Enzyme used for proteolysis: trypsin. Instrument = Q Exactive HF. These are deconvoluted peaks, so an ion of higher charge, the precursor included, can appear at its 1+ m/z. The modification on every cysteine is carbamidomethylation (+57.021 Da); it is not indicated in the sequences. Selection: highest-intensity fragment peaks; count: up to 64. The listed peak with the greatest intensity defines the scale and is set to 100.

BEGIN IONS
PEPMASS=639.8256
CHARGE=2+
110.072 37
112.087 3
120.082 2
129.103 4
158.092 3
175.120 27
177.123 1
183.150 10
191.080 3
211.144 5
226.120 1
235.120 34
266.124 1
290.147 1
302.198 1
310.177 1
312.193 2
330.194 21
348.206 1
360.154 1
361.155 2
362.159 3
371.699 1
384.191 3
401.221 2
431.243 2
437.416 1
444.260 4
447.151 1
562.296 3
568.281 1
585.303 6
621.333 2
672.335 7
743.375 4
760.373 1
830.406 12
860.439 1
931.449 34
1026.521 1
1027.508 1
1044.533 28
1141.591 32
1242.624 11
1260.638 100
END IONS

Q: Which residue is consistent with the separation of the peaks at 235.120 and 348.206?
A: Observed 113.086, residue mass 113.084, matched to leucine or isoleucine (L/I).

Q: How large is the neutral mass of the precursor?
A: Using (m/z − 1.00728) × 2, the mass is 1277.637 Da.

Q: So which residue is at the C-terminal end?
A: Arginine, R.

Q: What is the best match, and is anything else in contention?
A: HPLTSASPSPER
Conf.: 99%

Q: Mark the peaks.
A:
imm H	110.07
imm R-NH3	112.09
y1-NH3	158.09
y1	175.12
int. PL-CO	183.15
int. PL	211.14
b2	235.12
int. PLT	312.19
b3-H2O	330.19
b3	348.21
y3-NH3	384.19
y3	401.22
b4-H2O	431.24
y11-H2O^2	562.30
y5-NH3	568.28
y5	585.30
y6	672.34
y7	743.38
y8	830.41
b9-H2O	860.44
y9	931.45
y10-H2O	1026.52
y10-NH3	1027.51
y10	1044.53
y11	1141.59

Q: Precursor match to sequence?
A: Theoretical m/z = 639.8255, thus error = +0.2 ppm.

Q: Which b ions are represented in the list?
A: b2 and b3.